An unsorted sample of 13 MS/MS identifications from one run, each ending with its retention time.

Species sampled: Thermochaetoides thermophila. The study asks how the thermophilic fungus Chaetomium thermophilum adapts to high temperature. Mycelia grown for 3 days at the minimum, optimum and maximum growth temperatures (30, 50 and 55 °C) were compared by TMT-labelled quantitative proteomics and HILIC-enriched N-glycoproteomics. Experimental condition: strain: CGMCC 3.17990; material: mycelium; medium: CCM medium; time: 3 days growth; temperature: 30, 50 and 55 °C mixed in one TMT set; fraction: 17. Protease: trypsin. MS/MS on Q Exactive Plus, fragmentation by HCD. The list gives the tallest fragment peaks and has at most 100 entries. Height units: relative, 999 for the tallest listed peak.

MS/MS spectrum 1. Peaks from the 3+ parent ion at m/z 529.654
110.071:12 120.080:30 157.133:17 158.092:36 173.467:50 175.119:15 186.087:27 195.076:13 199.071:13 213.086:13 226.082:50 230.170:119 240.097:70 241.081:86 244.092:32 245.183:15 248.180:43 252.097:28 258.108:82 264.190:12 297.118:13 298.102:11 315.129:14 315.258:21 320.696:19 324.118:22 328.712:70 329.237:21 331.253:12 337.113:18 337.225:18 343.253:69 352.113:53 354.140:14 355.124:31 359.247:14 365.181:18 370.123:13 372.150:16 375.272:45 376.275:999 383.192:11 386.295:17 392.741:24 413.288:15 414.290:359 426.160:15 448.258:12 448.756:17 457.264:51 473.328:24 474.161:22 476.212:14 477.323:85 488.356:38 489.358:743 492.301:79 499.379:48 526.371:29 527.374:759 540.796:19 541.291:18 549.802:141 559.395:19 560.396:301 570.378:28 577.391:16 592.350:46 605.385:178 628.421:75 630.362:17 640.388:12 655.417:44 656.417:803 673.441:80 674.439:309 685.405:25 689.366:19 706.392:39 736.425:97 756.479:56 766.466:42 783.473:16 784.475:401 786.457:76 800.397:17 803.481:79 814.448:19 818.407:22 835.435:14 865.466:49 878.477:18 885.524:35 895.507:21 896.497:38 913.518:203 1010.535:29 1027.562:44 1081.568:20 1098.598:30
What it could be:
#1 (tmt)-LALEQENALK(tmt) | confident
Explained peaks: 376.28 y(1) | 489.36 y(2) | 245.18 y(2) 2+ | 560.40 y(3) | 674.44 y(4) | 803.48 y(5) | 343.25 b(1) | 414.29 b(2) | 527.37 b(3) | 656.42 b(4) | 784.48 b(5) | 913.52 b(6) | 1027.56 b(7) | 1098.60 b(8) | 359.25 y(1)-NH3 | 786.46 y(5)-NH3 | 457.26 y(6)-H2O 2+ | 766.47 b(5)-H2O | 895.51 b(6)-H2O | 896.50 b(6)-NH3 | 1010.54 b(7)-NH3 | 1081.57 b(8)-NH3 | 315.26 a(1) | 386.30 a(2) | 499.38 a(3) | 628.42 a(4) | 756.48 a(5) | 885.52 a(6) | 158.09 internal NA-CO | 186.09 internal NA | 226.08 internal EN-H2O | 240.10 internal EQ-H2O | 244.09 internal EN | 258.11 internal EQ | 297.12 internal ENA-H2O | 315.13 internal ENA | 354.14 internal QEN-H2O | 372.15 internal QEN | 230.17 intact tag
RT: 22.4 min

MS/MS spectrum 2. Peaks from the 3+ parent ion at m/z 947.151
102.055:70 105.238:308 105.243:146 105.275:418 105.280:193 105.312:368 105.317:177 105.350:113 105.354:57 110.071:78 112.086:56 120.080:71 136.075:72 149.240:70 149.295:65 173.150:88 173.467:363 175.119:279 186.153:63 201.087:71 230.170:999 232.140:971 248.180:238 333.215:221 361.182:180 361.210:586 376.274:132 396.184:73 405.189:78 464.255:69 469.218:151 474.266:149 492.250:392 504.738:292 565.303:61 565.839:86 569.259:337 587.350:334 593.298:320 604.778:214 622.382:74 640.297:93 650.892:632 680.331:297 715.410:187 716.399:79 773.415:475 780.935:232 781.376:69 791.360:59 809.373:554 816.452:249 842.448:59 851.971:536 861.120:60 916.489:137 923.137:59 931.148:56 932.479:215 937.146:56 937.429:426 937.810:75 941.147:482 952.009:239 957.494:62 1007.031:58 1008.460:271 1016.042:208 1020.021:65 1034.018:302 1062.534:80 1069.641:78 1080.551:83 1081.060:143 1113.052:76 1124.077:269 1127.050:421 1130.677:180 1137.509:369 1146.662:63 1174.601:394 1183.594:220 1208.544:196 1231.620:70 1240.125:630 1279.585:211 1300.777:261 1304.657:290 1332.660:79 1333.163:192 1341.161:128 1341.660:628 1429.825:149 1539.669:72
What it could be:
#1 (tmt)-MMTSEQAEAAMEGLK(tmt)GEIIEGR | confident
Explained peaks: 175.12 y(1) | 232.14 y(2) | 361.18 y(3) | 474.27 y(4) | 587.35 y(5) | 716.40 y(6) | 773.42 y(7) | 1130.68 y(8) | 565.84 y(8) 2+ | 622.38 y(9) 2+ | 1300.78 y(10) | 650.89 y(10) 2+ | 1429.83 y(11) | 715.41 y(11) 2+ | 780.94 y(12) 2+ | 816.45 y(13) 2+ | 851.97 y(14) 2+ | 916.49 y(15) 2+ | 952.01 y(16) 2+ | 1016.04 y(17) 2+ | 1080.55 y(18) 2+ | 1124.08 y(19) 2+ | 1174.60 y(20) 2+ | 361.21 b(1) | 492.25 b(2) | 593.30 b(3) | 680.33 b(4) | 809.37 b(5) | 937.43 b(6) | 1008.46 b(7) | 1137.51 b(8) | 1208.54 b(9) | 1279.59 b(10) | 1539.67 b(12) | 1034.02 b(15) 2+ | 1062.53 b(16) 2+ | 1127.05 b(17) 2+ | 1183.59 b(18) 2+ | 1240.13 b(19) 2+ | 1304.66 b(20) 2+ | 1333.16 b(21) 2+ | 1007.03 y(17)-H2O 2+ | 791.36 b(5)-H2O | 1231.62 b(19)-NH3 2+ | 333.22 a(1) | 464.26 a(2) | 565.30 a(3) | 781.38 a(5) | 941.15 p-H2O 3+ | 201.09 internal AE | 102.06 E immonium | 112.09 R-NH3 immonium | 230.17 intact tag | 1081.06 y(18) 2+ M+1
RT: 32.8 min

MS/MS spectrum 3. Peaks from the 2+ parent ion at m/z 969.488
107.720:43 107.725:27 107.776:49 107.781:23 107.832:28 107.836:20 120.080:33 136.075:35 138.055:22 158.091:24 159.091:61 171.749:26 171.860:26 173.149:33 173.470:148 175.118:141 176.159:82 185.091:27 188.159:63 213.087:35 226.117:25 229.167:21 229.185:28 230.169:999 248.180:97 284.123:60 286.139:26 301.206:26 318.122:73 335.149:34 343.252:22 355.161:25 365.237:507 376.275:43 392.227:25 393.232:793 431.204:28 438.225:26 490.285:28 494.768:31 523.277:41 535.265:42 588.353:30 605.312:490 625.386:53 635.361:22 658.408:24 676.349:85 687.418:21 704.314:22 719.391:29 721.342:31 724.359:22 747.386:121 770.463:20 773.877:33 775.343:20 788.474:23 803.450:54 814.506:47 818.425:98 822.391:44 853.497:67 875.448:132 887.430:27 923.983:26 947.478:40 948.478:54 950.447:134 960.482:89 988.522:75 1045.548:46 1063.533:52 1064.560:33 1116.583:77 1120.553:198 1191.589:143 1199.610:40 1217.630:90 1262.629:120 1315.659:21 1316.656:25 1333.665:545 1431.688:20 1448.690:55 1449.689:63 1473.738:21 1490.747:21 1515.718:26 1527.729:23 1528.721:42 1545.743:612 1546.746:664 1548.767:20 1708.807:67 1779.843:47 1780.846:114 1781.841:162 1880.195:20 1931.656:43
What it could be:
#1 (tmt)-YPDAAAGLGATWSLC(cam)R | confident
Explained peaks: 175.12 y(1) | 335.15 y(2) | 535.27 y(4) | 721.34 y(5) | 822.39 y(6) | 950.45 y(8) | 1063.53 y(9) | 1120.55 y(10) | 1191.59 y(11) | 1262.63 y(12) | 1333.67 y(13) | 1448.69 y(14) | 1545.74 y(15) | 393.23 b(1) | 490.29 b(2) | 605.31 b(3) | 676.35 b(4) | 747.39 b(5) | 818.43 b(6) | 875.45 b(7) | 988.52 b(8) | 1045.55 b(9) | 1116.58 b(10) | 1217.63 b(11) | 1490.75 b(13) | 158.09 y(1)-NH3 | 318.12 y(2)-NH3 | 431.20 y(3)-NH3 | 704.31 y(5)-NH3 | 1315.66 y(13)-H2O | 1527.73 y(15)-H2O | 1528.72 y(15)-NH3 | 365.24 a(1) | 719.39 a(5) | 960.48 p-H2O 2+ | 185.09 internal PD-CO | 213.09 internal PD | 284.12 internal PDA | 355.16 internal PDAA | 136.08 Y immonium | 159.09 W immonium | 230.17 intact tag | 1316.66 y(13)-H2O M+1 | 1449.69 y(14) M+1 | 1546.75 y(15) M+1
RT: 28.0 min

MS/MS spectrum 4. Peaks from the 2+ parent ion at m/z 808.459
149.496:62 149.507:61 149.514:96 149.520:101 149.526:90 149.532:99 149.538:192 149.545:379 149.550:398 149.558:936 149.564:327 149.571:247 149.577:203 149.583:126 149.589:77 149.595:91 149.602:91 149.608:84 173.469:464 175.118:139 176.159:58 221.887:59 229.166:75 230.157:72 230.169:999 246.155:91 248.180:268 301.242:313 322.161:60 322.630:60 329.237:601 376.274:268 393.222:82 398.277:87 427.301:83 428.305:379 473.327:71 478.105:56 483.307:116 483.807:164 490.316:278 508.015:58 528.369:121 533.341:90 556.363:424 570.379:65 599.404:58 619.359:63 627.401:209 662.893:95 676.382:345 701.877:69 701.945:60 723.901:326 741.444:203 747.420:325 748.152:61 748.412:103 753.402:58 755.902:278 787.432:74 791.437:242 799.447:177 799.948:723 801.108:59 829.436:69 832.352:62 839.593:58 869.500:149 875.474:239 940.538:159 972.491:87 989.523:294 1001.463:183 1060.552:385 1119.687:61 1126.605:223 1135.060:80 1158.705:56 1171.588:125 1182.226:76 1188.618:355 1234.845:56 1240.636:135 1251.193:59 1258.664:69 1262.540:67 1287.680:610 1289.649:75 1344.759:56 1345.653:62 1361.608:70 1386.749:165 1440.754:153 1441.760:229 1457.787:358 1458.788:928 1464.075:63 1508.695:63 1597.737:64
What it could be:
#1 (tmt)-VVQANQAGENK(tmt) | confident
Explained peaks: 376.27 y(1) | 490.32 y(2) | 619.36 y(3) | 676.38 y(4) | 747.42 y(5) | 875.47 y(6) | 989.52 y(7) | 1060.55 y(8) | 1188.62 y(9) | 1287.68 y(10) | 329.24 b(1) | 428.31 b(2) | 556.36 b(3) | 627.40 b(4) | 741.44 b(5) | 869.50 b(6) | 940.54 b(7) | 1126.61 b(9) | 1240.64 b(10) | 972.49 y(7)-NH3 | 1171.59 y(9)-NH3 | 301.24 a(1) | 528.37 a(3) | 599.40 a(4) | 799.45 p-H2O 2+ | 799.95 p-NH3 2+ | 230.17 intact tag
RT: 11.3 min

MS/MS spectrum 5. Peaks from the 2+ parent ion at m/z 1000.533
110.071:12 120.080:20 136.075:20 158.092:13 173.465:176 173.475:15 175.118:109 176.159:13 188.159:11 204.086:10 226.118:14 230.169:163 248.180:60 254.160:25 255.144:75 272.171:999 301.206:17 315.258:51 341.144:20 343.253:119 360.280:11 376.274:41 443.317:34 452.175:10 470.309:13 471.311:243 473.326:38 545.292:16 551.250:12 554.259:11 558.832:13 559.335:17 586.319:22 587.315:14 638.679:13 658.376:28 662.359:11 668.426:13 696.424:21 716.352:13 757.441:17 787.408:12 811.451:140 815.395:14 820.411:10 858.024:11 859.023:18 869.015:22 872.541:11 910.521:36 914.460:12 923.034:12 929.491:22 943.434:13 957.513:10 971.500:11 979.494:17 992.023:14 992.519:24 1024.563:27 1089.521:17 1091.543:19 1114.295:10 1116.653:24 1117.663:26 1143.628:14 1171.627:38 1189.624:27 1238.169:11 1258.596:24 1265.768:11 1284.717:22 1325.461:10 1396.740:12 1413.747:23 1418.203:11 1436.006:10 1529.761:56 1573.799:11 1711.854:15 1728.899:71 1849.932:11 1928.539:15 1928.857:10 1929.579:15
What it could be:
#1 (tmt)-LQPQDVNFLEISDPR | confident
Explained peaks: 175.12 y(1) | 272.17 y(2) | 587.32 y(5) | 716.35 y(6) | 1189.62 y(10) | 1529.76 y(13) | 343.25 b(1) | 471.31 b(2) | 696.42 b(4) | 811.45 b(5) | 910.52 b(6) | 1024.56 b(7) | 1171.63 b(8) | 1284.72 b(9) | 1413.75 b(10) | 1728.90 b(13) | 158.09 y(1)-NH3 | 254.16 y(2)-H2O | 255.14 y(2)-NH3 | 820.41 y(14)-H2O 2+ | 1396.74 b(10)-NH3 | 1711.85 b(13)-NH3 | 315.26 a(1) | 443.32 a(2) | 668.43 a(4) | 1143.63 a(8) | 992.02 p-NH3 2+ | 226.12 internal QP | 341.14 internal PQD | 554.26 internal PQDVN | 120.08 F immonium | 230.17 intact tag | 992.52 p-NH3 2+ M+1
RT: 30.1 min

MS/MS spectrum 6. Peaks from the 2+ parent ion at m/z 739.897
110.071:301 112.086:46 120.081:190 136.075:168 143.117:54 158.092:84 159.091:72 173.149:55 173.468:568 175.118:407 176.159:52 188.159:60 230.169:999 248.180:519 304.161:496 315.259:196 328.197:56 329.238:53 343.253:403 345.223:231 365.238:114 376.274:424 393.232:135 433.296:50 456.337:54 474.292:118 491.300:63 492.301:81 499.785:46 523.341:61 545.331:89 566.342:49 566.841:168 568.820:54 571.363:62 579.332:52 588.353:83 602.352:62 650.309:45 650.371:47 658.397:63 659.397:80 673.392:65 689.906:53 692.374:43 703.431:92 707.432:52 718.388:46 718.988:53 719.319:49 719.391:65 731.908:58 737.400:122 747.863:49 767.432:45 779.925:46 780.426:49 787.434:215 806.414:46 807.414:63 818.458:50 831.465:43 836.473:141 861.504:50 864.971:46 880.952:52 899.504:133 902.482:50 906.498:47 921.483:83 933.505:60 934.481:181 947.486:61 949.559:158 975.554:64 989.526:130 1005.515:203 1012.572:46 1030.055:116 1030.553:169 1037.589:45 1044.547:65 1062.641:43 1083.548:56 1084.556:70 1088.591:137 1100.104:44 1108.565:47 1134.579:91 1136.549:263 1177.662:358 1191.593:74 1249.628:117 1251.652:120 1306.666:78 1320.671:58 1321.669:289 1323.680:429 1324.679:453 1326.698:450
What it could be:
#1 (tmt)-LMAGANFAEGIR | fairly confident
Explained peaks: 175.12 y(1) | 345.22 y(3) | 692.37 y(6) | 806.41 y(7) | 934.48 y(9) | 1005.52 y(10) | 1136.55 y(11) | 343.25 b(1) | 474.29 b(2) | 545.33 b(3) | 602.35 b(4) | 673.39 b(5) | 787.43 b(6) | 1134.58 b(9) | 1191.59 b(10) | 158.09 y(1)-NH3 | 328.20 y(3)-NH3 | 315.26 a(1) | 112.09 R-NH3 immonium | 120.08 F immonium | 230.17 intact tag
RT: 25.8 min

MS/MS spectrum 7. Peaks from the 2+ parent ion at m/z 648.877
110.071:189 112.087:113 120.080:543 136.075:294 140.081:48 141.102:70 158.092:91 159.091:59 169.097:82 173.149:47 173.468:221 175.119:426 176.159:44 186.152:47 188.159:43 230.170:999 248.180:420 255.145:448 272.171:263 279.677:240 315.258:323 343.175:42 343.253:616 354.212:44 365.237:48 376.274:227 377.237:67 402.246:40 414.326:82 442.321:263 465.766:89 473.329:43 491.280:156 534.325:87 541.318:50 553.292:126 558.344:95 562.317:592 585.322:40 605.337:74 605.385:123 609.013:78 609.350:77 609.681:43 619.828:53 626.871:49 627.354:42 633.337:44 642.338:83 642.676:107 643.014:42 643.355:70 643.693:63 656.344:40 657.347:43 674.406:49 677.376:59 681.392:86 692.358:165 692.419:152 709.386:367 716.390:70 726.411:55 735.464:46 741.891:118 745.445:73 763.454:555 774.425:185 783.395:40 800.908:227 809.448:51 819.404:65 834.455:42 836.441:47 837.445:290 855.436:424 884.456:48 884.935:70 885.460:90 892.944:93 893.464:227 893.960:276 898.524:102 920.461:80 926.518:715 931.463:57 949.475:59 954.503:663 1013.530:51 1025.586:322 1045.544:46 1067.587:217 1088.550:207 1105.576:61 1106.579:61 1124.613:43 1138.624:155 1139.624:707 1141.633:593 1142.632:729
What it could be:
#1 (tmt)-LVYSAYVPR | confident
Explained peaks: 175.12 y(1) | 272.17 y(2) | 605.34 y(5) | 855.44 y(7) | 954.50 y(8) | 343.25 b(1) | 442.32 b(2) | 605.39 b(3) | 692.42 b(4) | 763.45 b(5) | 926.52 b(6) | 1025.59 b(7) | 158.09 y(1)-NH3 | 255.15 y(2)-NH3 | 354.21 y(3)-NH3 | 674.41 b(4)-H2O | 745.45 b(5)-H2O | 315.26 a(1) | 414.33 a(2) | 735.46 a(5) | 898.52 a(6) | 112.09 R-NH3 immonium | 136.08 Y immonium | 230.17 intact tag
RT: 23.7 min

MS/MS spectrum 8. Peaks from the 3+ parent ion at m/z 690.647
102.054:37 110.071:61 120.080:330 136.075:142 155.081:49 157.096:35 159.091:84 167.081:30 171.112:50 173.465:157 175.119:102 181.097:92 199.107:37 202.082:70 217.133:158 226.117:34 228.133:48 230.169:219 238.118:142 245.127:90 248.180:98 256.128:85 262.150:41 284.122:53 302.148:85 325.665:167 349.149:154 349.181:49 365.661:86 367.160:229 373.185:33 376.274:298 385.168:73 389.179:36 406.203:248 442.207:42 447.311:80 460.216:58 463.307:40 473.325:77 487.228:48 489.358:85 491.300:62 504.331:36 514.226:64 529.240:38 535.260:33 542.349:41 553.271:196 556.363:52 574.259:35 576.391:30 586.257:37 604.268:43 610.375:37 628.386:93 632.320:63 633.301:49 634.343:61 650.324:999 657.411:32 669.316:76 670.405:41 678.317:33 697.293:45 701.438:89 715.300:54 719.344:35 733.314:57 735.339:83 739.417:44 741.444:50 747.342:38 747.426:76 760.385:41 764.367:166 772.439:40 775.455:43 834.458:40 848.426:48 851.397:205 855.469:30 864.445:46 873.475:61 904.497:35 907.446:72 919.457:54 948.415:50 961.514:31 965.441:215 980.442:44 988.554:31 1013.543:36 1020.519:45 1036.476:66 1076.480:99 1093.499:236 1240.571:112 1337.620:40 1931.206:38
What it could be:
#1 (ac)-SGPTFNSPFGANSNPFGSSR | confident
Explained peaks: 175.12 y(1) | 262.15 y(2) | 349.18 y(3) | 406.20 y(4) | 553.27 y(5) | 650.32 y(6) | 325.67 y(6) 2+ | 764.37 y(7) | 851.40 y(8) | 965.44 y(9) | 1036.48 y(10) | 1093.50 y(11) | 1240.57 y(12) | 1337.62 y(13) | 669.32 y(13) 2+ | 284.12 b(3) | 385.17 b(4) | 733.31 b(7) | 389.18 y(4)-NH3 | 535.26 y(5)-H2O | 633.30 y(6)-NH3 | 747.34 y(7)-NH3 | 948.42 y(9)-NH3 | 1076.48 y(11)-NH3 | 367.16 b(4)-H2O | 514.23 b(5)-H2O | 715.30 b(7)-H2O | 102.05 a(1) | 256.13 a(3) | 155.08 internal GP | 171.11 internal PT-CO | 181.10 internal PT-H2O | 199.11 internal PT | 202.08 internal NS | 217.13 internal PF-CO | 245.13 internal PF | 302.15 internal PFG | 349.15 internal FNS | 373.19 internal PFGA | 460.22 internal PTFN | 487.23 internal PFGAN | 574.26 internal PFGANS | 120.08 F immonium
RT: 30.0 min

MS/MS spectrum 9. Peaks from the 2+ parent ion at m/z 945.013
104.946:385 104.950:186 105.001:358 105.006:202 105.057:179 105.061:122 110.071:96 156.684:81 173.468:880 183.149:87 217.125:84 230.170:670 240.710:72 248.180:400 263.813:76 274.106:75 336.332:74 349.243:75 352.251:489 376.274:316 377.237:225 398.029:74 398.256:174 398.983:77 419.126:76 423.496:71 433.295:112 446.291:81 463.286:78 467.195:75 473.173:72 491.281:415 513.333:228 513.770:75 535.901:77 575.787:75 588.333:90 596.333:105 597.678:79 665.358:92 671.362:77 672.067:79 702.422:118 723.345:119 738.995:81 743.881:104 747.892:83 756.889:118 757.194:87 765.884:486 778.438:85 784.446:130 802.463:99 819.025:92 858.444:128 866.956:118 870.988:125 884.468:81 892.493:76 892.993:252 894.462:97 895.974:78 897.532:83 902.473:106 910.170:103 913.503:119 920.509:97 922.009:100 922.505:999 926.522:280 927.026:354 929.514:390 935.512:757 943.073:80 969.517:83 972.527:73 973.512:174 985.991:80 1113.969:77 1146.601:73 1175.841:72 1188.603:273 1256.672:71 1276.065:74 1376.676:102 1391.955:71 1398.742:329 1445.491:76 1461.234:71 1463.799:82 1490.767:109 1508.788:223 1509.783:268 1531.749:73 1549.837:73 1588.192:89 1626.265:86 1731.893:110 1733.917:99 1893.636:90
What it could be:
#1 (tmt)-FNPITNTETEHK(tmt) | confident
Explained peaks: 376.27 y(1) | 513.33 y(2) | 973.51 y(6) | 1188.60 y(8) | 1398.74 y(10) | 756.89 y(11) 2+ | 377.24 b(1) | 491.28 b(2) | 588.33 b(3) | 802.46 b(5) | 1146.60 b(8) | 1376.68 b(10) | 747.89 y(11)-H2O 2+ | 784.45 b(5)-H2O | 349.24 a(1) | 463.29 a(2) | 110.07 H immonium | 230.17 intact tag
RT: 17.2 min

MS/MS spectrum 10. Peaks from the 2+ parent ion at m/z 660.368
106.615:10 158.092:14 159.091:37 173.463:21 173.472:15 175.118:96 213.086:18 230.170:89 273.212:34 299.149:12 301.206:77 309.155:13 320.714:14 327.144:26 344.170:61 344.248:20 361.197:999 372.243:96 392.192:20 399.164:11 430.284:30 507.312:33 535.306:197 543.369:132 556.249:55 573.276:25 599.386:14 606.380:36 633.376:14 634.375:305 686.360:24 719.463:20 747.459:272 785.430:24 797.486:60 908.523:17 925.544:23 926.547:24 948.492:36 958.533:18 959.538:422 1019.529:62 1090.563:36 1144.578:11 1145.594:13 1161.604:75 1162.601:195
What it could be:
#1 (tmt)-AAYVLPDWR | confident
Explained peaks: 175.12 y(1) | 361.20 y(2) | 573.28 y(4) | 686.36 y(5) | 785.43 y(6) | 948.49 y(7) | 1019.53 y(8) | 301.21 b(1) | 372.24 b(2) | 535.31 b(3) | 634.38 b(4) | 747.46 b(5) | 959.54 b(7) | 158.09 y(1)-NH3 | 344.17 y(2)-NH3 | 556.25 y(4)-NH3 | 273.21 a(1) | 344.25 a(2) | 507.31 a(3) | 606.38 a(4) | 719.46 a(5) | 213.09 internal PD | 399.16 internal PDW | 159.09 W immonium | 230.17 intact tag
Looks chimeric with: (tmt)-SLLPPNTVQPTPTLLR [z=3] - 430.28 b(2) | 543.37 b(3) | 599.39 y(5) | 797.49 y(7) | 925.54 y(8)
RT: 26.8 min

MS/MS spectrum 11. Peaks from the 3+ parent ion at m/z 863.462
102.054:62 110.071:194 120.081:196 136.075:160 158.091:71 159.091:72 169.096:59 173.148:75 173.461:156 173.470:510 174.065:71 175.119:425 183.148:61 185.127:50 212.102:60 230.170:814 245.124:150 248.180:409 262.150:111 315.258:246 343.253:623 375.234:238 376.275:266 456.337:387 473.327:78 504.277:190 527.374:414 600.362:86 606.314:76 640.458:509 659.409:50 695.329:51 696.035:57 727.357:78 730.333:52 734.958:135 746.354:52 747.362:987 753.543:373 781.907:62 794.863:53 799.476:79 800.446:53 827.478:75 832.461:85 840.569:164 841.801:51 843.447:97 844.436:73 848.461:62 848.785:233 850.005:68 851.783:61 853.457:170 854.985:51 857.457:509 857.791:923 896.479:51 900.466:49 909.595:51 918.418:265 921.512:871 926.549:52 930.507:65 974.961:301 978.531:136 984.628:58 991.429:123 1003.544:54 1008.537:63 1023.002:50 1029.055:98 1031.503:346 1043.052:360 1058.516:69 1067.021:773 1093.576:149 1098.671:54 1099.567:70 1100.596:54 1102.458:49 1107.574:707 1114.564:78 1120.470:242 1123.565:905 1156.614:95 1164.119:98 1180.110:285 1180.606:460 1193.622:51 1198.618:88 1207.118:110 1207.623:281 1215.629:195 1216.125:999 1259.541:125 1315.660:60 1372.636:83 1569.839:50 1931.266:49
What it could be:
#1 (tmt)-LLALLSSGNTLREEDNEEISR | confident
Explained peaks: 175.12 y(1) | 262.15 y(2) | 375.23 y(3) | 504.28 y(4) | 747.36 y(6) | 991.43 y(8) | 1120.47 y(9) | 695.33 y(11) 2+ | 918.42 y(16) 2+ | 974.96 y(17) 2+ | 1031.50 y(18) 2+ | 1067.02 y(19) 2+ | 1123.57 y(20) 2+ | 343.25 b(1) | 456.34 b(2) | 527.37 b(3) | 640.46 b(4) | 753.54 b(5) | 840.57 b(6) | 984.63 b(8) | 1098.67 b(9) | 734.96 b(12) 2+ | 799.48 b(13) 2+ | 921.51 b(15) 2+ | 978.53 b(16) 2+ | 1043.05 b(17) 2+ | 1107.57 b(18) 2+ | 1164.12 b(19) 2+ | 1207.62 b(20) 2+ | 158.09 y(1)-NH3 | 245.12 y(2)-NH3 | 730.33 y(6)-NH3 | 1102.46 y(9)-H2O | 1259.54 y(10)-NH3 | 1372.64 y(11)-NH3 | 1058.52 y(19)-NH3 2+ | 1114.56 y(20)-H2O 2+ | 909.60 b(7)-H2O | 854.99 b(14)-H2O 2+ | 1198.62 b(20)-H2O 2+ | 315.26 a(1) | 857.46 p-H2O 3+ | 857.79 p-NH3 3+ | 185.13 internal LA | 102.05 E immonium | 230.17 intact tag
RT: 31.6 min

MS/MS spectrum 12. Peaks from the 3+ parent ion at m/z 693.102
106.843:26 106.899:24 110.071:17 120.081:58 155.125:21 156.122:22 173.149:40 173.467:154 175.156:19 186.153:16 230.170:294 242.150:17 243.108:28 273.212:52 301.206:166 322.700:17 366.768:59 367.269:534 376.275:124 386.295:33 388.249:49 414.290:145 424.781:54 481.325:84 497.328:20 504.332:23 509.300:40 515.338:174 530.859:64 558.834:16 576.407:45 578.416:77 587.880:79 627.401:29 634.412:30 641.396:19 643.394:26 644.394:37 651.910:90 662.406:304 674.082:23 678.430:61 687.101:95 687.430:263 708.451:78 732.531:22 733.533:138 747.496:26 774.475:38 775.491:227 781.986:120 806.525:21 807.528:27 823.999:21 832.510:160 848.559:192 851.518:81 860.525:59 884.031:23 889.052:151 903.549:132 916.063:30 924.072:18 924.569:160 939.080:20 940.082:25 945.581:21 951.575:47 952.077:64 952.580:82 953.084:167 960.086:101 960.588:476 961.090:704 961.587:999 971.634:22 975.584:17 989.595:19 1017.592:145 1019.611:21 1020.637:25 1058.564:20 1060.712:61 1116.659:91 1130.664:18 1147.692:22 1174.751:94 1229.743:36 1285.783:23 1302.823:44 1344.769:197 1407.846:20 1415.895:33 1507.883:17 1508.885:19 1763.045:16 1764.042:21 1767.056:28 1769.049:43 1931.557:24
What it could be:
#1 (tmt)-ALTFLQNVIDK(tmt)K(tmt) | confident
Explained peaks: 376.28 y(1) | 733.53 y(2) | 367.27 y(2) 2+ | 848.56 y(3) | 424.78 y(3) 2+ | 481.33 y(4) 2+ | 1060.71 y(5) | 530.86 y(5) 2+ | 1174.75 y(6) | 587.88 y(6) 2+ | 1302.82 y(7) | 651.91 y(7) 2+ | 1415.90 y(8) | 708.45 y(8) 2+ | 781.99 y(9) 2+ | 832.51 y(10) 2+ | 889.05 y(11) 2+ | 301.21 b(1) | 414.29 b(2) | 515.34 b(3) | 662.41 b(4) | 775.49 b(5) | 903.55 b(6) | 1017.59 b(7) | 1116.66 b(8) | 1229.74 b(9) | 1344.77 b(10) | 851.52 b(11) 2+ | 1285.78 y(7)-NH3 | 643.39 y(7)-NH3 2+ | 824.00 y(10)-NH3 2+ | 497.33 b(3)-H2O | 644.39 b(4)-H2O | 273.21 a(1) | 386.30 a(2) | 634.41 a(4) | 747.50 a(5) | 989.60 a(7) | 687.10 p-H2O 3+ | 687.43 p-NH3 3+ | 242.15 internal LQ | 243.11 internal QN | 120.08 F immonium | 230.17 intact tag
RT: 33.0 min

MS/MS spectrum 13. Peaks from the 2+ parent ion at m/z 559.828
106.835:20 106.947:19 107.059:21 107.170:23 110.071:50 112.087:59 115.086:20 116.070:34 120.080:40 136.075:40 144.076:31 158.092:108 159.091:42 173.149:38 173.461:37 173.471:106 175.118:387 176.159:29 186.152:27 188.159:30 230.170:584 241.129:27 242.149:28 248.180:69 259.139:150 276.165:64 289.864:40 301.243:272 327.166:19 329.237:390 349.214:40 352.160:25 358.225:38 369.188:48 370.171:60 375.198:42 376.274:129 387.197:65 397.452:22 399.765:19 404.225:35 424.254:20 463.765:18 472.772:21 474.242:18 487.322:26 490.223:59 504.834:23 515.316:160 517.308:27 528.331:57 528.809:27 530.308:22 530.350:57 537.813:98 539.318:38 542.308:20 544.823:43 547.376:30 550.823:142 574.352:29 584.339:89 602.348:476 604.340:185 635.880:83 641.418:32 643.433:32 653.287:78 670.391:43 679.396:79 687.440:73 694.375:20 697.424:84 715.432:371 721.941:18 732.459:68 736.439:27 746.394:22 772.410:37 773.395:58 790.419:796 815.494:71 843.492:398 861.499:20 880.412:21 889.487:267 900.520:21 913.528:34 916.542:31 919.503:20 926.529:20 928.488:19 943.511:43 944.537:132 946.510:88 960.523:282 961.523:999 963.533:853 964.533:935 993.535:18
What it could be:
#1 (tmt)-VWSLQTR | confident
Explained peaks: 175.12 y(1) | 276.17 y(2) | 404.23 y(3) | 517.31 y(4) | 604.34 y(5) | 790.42 y(6) | 329.24 b(1) | 515.32 b(2) | 602.35 b(3) | 715.43 b(4) | 843.49 b(5) | 944.54 b(6) | 158.09 y(1)-NH3 | 259.14 y(2)-NH3 | 387.20 y(3)-NH3 | 772.41 y(6)-H2O | 773.40 y(6)-NH3 | 584.34 b(3)-H2O | 697.42 b(4)-H2O | 926.53 b(6)-H2O | 301.24 a(1) | 487.32 a(2) | 574.35 a(3) | 687.44 a(4) | 815.49 a(5) | 916.54 a(6) | 550.82 p-H2O 2+ | 242.15 internal LQ | 112.09 R-NH3 immonium | 159.09 W immonium | 230.17 intact tag
RT: 21.8 min